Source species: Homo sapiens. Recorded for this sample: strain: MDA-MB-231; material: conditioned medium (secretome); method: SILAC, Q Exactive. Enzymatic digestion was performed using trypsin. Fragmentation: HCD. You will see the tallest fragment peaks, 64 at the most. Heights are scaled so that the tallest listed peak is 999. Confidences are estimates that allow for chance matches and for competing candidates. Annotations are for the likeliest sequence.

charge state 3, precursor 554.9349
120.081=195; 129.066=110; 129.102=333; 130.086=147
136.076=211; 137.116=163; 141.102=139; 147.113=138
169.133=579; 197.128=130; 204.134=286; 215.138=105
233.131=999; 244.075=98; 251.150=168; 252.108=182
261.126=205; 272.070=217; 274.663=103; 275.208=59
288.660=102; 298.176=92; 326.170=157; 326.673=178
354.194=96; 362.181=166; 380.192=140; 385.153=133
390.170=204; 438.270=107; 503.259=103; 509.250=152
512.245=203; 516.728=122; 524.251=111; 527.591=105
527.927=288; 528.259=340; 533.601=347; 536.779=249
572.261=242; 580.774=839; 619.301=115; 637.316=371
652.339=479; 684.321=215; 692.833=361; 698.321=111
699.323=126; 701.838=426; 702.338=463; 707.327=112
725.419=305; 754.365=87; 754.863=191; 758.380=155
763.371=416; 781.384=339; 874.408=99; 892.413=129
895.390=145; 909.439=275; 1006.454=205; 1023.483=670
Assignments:
129.102,y1-H2O+
130.086,y1-NH3+
136.076,immonium Y
147.113,y1+
197.128,b2-CH4SO+
204.134,y2+
233.131,a2+
251.150,int LH
252.108,int HN
261.126,b2+
326.170,b3-CH4SO+
326.673,y5++
362.181,int ELH-H2O
380.192,int ELH
390.170,b3+
512.245,y8++
533.601,precursor-CH4SO+++
572.261,y9-NH3++
580.774,y9++
637.316,y10++
652.339,y5+
692.833,y11-H2O++
701.838,y11++
702.338,y11++ M+1
758.380,y12++
763.371,y6-H2O+
781.384,y6+
892.413,y7-NH3+
909.439,y7+
1006.454,y8-NH3+
1023.483,y8+
Best hit: M(+15.99)IELHNQEYREGK
ID confidence: 0.99
Modifications: oxidation on M1; Precursor mass error: -0.2 ppm; Bond coverage: 10 of 12; Source protein: Procathepsin L (CTSL, P07711); Location: 58-70; Protein's organism: Homo sapiens; Neutral mass: 1661.783 Da; Residues whose order the peaks leave open: Y9-E11